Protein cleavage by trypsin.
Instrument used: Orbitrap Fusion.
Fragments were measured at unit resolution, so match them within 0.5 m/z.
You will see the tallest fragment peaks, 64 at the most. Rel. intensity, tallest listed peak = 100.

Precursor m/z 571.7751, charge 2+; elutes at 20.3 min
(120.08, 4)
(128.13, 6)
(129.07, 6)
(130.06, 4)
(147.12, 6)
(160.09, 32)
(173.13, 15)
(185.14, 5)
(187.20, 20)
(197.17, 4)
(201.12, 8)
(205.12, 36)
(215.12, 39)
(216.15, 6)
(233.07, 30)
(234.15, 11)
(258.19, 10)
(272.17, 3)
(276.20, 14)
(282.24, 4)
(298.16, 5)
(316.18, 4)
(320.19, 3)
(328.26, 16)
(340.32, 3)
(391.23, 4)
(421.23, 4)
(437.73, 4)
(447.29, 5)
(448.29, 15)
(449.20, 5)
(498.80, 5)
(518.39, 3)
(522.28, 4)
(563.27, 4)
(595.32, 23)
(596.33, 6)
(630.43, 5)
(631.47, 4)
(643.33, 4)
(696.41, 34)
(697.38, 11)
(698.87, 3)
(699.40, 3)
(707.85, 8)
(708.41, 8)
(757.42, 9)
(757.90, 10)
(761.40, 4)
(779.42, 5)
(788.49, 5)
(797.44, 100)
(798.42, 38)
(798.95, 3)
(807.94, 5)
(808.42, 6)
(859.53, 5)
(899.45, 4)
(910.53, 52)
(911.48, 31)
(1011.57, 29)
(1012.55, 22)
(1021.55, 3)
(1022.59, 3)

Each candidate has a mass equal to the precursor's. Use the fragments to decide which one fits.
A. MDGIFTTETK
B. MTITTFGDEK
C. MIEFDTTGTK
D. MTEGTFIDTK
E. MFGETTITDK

Candidate B, MTITTFGDEK.

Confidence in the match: 0.99
Fragment matches: 120.08 imm F, 147.12 y1, 205.12 a2, 215.12 b2-H2O, 233.07 b2, 258.19 y2-H2O, 276.20 y2, 298.16 y5^2+, 328.26 b3-H2O, 391.23 y3, 447.29 b4, 448.29 y4, 449.20 y4 isotope, 595.32 y5, 596.33 y5 isotope, 696.41 y6, 697.38 y6 isotope, 779.42 y7-H2O, 797.44 y7, 798.42 y7 isotope, 910.53 y8, 911.48 y8 isotope, 1011.57 y9, 1012.55 y9 isotope